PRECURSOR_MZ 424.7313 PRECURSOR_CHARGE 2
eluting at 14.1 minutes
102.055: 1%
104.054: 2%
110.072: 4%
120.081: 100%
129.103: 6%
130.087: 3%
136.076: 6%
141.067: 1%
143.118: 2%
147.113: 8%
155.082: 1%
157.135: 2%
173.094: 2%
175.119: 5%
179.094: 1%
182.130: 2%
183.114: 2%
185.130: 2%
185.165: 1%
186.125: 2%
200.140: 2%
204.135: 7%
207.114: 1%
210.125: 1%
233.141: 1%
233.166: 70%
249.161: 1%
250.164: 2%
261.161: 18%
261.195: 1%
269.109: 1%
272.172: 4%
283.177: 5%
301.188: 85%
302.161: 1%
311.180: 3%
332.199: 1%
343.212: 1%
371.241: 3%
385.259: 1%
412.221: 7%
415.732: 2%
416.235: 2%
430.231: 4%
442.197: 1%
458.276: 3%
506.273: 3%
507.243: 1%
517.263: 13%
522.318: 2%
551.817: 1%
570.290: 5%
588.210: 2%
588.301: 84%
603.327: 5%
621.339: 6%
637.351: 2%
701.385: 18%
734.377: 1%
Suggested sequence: FLASEPGK, probability 99%
Formula: C39H61N9O12
Precursor error: +4.8 ppm
Bonds covered: 7 of 7
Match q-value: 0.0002
Measured neutral mass: 847.448 Da
Order not shown by the fragments: none
What each peak is:
102.055: 1% [Imm-E]
104.054: 2% [?]
110.072: 4% [?]
120.081: 100% [Imm-F]
129.103: 6% [y1-H2O]
130.087: 3% [y1-NH3]
136.076: 6% [?]
141.067: 1% [?]
143.118: 2% [?]
147.113: 8% [y1]
155.082: 1% [PG internal]
157.135: 2% [LA-CO internal]
173.094: 2% [?]
175.119: 5% [?]
179.094: 1% [?]
182.130: 2% [?]
183.114: 2% [?]
185.130: 2% [LA internal]
185.165: 1% [?]
186.125: 2% [y2-H2O]
200.140: 2% [?]
204.135: 7% [y2]
207.114: 1% [?]
210.125: 1% [?]
233.141: 1% [?]
233.166: 70% [a2]
249.161: 1% [?]
250.164: 2% [?]
261.161: 18% [b2]
261.195: 1% [?]
269.109: 1% [?]
272.172: 4% [?]
283.177: 5% [y3-H2O]
301.188: 85% [y3]
302.161: 1% [?]
311.180: 3% [?]
332.199: 1% [b3]
343.212: 1% [?]
371.241: 3% [?]
385.259: 1% [?]
412.221: 7% [y4-H2O]
415.732: 2% [?]
416.235: 2% [?]
430.231: 4% [y4]
442.197: 1% [?]
458.276: 3% [?]
506.273: 3% [?]
507.243: 1% [?]
517.263: 13% [y5]
522.318: 2% [?]
551.817: 1% [?]
570.290: 5% [y6-H2O]
588.210: 2% [?]
588.301: 84% [y6]
603.327: 5% [?]
621.339: 6% [?]
637.351: 2% [?]
701.385: 18% [y7]
734.377: 1% [?]

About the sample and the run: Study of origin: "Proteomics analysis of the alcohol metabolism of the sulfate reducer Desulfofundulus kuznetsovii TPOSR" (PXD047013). The sample was prepared from Desulfofundulus sp. TPOSR. The protein sample was treated with trypsin for digestion. Instrument: Orbitrap Exploris 480; fragmentation: HCD.